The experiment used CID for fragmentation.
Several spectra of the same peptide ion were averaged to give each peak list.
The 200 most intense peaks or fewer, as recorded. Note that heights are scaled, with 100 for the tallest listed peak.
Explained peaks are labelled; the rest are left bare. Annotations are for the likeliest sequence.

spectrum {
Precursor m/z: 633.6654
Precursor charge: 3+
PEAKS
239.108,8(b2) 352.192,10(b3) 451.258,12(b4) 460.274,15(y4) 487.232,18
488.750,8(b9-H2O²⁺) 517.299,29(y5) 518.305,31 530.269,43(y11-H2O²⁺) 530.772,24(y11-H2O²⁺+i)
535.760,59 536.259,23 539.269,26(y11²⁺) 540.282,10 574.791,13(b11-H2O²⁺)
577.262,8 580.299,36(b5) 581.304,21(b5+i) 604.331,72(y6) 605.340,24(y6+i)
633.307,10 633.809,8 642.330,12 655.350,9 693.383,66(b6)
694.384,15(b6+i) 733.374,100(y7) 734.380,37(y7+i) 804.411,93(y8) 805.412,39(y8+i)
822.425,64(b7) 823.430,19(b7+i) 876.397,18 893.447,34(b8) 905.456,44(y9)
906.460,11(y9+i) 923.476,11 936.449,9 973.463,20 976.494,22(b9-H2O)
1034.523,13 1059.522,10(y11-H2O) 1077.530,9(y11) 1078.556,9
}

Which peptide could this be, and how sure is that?
THLVEIEATTAESGTALR
Confidence in the match: firm, 99%
Close rivals: none in contention

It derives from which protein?
Tocopherol cyclase, chloroplastic (SXD1, Q94FY8), residues 365 to 382.

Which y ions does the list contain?
y4, y5, y6, y7, y8, y9 and y11.